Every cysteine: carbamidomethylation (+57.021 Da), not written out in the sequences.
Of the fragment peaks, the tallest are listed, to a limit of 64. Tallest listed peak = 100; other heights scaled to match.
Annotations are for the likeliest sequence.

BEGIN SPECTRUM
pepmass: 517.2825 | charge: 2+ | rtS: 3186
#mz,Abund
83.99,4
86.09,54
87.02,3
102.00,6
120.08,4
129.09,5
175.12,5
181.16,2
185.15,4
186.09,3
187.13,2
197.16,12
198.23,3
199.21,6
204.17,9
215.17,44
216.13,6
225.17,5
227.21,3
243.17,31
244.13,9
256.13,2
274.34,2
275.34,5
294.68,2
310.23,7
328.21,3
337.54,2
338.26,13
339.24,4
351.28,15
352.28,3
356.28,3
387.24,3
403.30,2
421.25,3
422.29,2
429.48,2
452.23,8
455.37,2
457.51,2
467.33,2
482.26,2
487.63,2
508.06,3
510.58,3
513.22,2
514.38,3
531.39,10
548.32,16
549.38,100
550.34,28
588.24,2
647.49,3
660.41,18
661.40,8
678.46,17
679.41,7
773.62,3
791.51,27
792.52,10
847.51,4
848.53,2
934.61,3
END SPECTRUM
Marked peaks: y2 +GK = 204.17, y3 +F = 351.28, y4 +T = 452.23, y5 +P = 549.38, y6 +E = 678.46, y7 +L = 791.51, b2 +EL = 243.17, b3 +L = 356.28, y5-18 = 531.39, y6-18 = 660.41, b2-18 = 225.17, b3-18 = 338.26, b4-18 = 467.33, a2 = 215.17, a3 = 328.21, imm(L/I) = 86.09, imm(F) = 120.08, y3+i = 352.28, y5+i = 550.34, y6+i = 679.41, y7+i = 792.52
Matches:
- ELLEPTFGK, 99%
Modified residues: none
Formula: C48H76N10O15
Precursor mass error: +1.2 ppm
Bonds covered: 6 of 8
Source protein: 2-oxoglutarate/malate translocase OMT (TGRH88_077980, A0A7J6K640)
Protein positions: 217-225
Taxon: Toxoplasma gondii

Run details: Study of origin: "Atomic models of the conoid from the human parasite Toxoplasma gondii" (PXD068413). Sampled organism(s): Toxoplasma gondii. The protease used was trypsin. The mass spectrometer was Orbitrap Eclipse. Expect fragment mass errors of up to 0.5 m/z.